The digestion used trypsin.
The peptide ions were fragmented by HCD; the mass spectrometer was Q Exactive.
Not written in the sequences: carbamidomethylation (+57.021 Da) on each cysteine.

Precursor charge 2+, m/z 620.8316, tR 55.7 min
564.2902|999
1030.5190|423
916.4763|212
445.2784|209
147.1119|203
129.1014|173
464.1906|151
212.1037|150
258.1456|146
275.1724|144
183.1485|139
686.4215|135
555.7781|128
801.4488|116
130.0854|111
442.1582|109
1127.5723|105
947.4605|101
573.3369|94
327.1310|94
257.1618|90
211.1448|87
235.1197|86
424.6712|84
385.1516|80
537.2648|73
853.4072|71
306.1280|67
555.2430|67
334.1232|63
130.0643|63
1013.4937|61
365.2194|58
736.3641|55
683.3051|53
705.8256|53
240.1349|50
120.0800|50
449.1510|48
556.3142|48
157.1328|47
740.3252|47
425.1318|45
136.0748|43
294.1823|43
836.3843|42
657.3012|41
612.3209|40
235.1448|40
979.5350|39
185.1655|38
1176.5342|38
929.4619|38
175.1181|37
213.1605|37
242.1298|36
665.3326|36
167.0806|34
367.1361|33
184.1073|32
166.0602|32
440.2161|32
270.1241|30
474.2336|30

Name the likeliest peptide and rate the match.
1. LPNDDLQGIQK (very strong)

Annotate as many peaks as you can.
129.1014 (y1-H2O), 130.0854 (y1-NH3), 147.1119 (y1), 183.1485 (a2), 184.1073 (PN-CO internal), 211.1448 (b2), 212.1037 (PN internal), 257.1618 (y2-H2O), 258.1456 (y2-NH3), 275.1724 (y2), 327.1310 (PND internal), 440.2161 (b4), 442.1582 (PNDD internal), 445.2784 (y4), 555.2430 (b5), 555.7781 (y10-NH3++), 556.3142 (y5-NH3), 564.2902 (y10++), 573.3369 (y5), 612.3209 (precursor-NH3++), 683.3051 (PNDDLQ internal), 686.4215 (y6), 801.4488 (y7), 836.3843 (b8-NH3), 853.4072 (b8), 916.4763 (y8), 1013.4937 (y9-NH3), 1030.5190 (y9), 1127.5723 (y10)

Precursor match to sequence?
The calculated m/z equals 620.8302; accordingly, the error equals +2.2 ppm.

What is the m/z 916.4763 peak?
m/z 916.4763: y8, the last 8 residues (DDLQGIQK), charge 1+.

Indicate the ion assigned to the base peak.
The ion observed at m/z 564.2902 is y10++. It represents the last 10 residues (PNDDLQGIQK), charge 2+.

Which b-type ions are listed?
b2, b4, b5 and b8.